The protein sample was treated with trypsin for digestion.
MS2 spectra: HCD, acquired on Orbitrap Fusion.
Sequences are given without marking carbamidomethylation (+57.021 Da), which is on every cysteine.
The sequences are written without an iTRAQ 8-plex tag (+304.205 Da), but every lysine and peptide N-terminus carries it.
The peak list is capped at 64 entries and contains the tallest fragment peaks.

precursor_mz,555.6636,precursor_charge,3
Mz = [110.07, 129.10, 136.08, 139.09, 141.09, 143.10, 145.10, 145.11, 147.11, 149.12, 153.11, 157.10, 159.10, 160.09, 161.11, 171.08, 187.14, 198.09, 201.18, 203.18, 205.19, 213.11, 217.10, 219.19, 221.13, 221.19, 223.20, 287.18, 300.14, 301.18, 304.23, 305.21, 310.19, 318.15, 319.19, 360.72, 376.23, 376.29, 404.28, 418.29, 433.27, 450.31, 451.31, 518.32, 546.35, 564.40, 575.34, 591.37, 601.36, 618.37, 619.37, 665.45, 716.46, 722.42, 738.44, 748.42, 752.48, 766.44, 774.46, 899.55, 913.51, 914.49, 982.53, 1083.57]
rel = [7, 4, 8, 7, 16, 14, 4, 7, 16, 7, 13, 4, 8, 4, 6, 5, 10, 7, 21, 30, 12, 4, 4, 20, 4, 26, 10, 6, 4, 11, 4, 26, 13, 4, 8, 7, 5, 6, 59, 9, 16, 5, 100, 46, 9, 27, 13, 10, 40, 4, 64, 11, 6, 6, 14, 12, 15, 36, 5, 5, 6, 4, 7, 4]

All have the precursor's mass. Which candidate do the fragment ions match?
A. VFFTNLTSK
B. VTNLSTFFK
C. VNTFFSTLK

It's C: VNTFFSTLK. Ion matches (b and y): 4 for A, 3 for B and 10 for C.

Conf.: 0.99
Ions assigned:
m/z 451.31: y1
m/z 619.37: b3
m/z 404.28: b1
m/z 518.32: b2
m/z 601.36: b3-H2O
m/z 766.44: b4
m/z 564.40: y2
m/z 752.48: y4
m/z 738.44: a4
m/z 748.42: b4-H2O
m/z 665.45: y3
m/z 591.37: a3
m/z 982.53: b6-H2O
m/z 913.51: b5
m/z 899.55: y5
m/z 1083.57: b7-H2O